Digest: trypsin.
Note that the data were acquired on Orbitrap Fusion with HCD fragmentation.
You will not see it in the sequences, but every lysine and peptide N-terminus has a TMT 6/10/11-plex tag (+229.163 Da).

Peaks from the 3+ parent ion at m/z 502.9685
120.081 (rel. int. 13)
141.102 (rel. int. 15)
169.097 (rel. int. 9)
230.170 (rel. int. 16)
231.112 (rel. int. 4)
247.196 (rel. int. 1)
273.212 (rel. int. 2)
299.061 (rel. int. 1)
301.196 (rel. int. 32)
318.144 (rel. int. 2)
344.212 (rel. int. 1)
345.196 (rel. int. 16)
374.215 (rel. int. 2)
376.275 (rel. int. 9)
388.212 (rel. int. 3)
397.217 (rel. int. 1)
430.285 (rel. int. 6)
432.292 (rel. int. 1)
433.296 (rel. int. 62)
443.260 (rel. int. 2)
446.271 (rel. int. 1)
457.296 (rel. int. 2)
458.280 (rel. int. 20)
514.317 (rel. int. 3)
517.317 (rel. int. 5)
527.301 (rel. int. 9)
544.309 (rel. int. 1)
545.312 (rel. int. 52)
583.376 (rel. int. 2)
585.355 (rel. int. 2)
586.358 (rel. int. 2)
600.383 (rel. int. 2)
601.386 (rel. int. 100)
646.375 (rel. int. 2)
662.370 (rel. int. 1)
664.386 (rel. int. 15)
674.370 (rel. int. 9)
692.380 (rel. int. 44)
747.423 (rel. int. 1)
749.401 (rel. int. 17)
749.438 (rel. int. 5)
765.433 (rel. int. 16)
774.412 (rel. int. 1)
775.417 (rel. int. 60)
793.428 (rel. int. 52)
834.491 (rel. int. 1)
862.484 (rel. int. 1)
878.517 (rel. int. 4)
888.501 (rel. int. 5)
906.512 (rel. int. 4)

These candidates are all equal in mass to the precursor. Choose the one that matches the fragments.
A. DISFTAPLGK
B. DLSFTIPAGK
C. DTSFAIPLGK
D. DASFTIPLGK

Choose B, DLSFTIPAGK. Matched b and y fragment ions: 7 for A, 10 for B, 3 for C and 3 for D.

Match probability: 99%
Assigned peaks:
  120.081 imm(F)
  141.102 PA-CO internal
  169.097 PA internal
  230.170 intact tag
  301.196 y4^2+
  345.196 b1
  376.275 y1
  430.285 a2
  433.296 y2
  458.280 b2
  517.317 a3
  527.301 b3-H2O
  545.312 b3
  583.376 y4-H2O
  601.386 y4
  664.386 a4
  674.370 b4-H2O
  692.380 b4
  765.433 a5
  775.417 b5-H2O
  793.428 b5
  878.517 a6
  888.501 b6-H2O
  906.512 b6